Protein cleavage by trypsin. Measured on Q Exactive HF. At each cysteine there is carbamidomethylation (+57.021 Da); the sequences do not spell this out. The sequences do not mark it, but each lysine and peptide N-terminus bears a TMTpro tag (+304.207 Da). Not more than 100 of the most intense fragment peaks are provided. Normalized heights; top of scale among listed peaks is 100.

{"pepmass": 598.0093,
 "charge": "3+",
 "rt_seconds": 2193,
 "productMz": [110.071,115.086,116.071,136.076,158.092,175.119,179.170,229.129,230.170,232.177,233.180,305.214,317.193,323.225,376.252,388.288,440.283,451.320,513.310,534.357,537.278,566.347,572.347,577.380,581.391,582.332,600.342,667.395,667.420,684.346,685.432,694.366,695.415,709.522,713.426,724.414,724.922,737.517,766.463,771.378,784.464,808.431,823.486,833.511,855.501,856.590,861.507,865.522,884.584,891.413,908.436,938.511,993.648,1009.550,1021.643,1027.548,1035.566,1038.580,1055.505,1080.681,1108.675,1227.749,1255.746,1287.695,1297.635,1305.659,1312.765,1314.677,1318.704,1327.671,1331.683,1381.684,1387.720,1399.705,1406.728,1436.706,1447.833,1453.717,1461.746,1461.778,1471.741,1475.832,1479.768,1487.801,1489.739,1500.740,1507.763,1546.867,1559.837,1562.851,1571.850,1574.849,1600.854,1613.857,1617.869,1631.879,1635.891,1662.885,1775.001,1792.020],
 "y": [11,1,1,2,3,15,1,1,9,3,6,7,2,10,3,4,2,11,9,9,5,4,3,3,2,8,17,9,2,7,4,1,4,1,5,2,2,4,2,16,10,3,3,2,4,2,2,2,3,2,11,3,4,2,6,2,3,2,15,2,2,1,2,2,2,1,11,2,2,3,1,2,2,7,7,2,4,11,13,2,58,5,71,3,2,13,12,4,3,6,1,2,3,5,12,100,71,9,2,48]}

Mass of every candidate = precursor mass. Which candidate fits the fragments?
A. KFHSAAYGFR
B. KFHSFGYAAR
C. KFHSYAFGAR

B fits best.

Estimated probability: 0.99
Explained peaks:
y1: 175.12
y3: 317.19
y5: 537.28
y6: 684.35
y7: 771.38
y8: 908.44
y9: 1055.51
b1: 737.52
b2: 884.58
b3: 1021.64
b4: 1108.68
b5: 1255.75
b6: 1312.77
b7: 1475.83
b8: 1546.87
y1-17: 158.09
y2-17: 229.13
y8-17: 891.41
a1: 709.52
a2: 856.59
a3: 993.65
a4: 1080.68
a5: 1227.75
a7: 1447.83
parent: 1792.02
H immonium: 110.07
Y immonium: 136.08
tag ion: 305.21